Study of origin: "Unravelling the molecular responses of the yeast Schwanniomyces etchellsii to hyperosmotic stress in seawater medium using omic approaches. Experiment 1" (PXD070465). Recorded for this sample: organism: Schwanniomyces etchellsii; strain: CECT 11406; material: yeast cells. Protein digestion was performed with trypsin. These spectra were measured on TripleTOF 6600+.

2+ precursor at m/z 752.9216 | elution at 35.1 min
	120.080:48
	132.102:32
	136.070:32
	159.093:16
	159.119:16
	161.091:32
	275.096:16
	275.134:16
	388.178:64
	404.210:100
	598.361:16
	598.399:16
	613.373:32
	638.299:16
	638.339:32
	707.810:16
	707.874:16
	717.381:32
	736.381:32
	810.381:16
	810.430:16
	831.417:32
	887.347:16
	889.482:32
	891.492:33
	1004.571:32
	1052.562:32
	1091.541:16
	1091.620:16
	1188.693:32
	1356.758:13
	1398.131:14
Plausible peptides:
* STQALLFNLLEQK, probability 90%
Modifications: none
Formula: C68H113N17O21
Calculated mass: 1503.8297 Da
Matched intensity: 39%
Order not fixed by the main ion series: S1-Q3, F7-L10, E11-K13
Annotation:
imm. F	120.08
a2	161.09
b4	388.18
y3	404.21
y7	891.49
y8	1004.57
y10	1188.69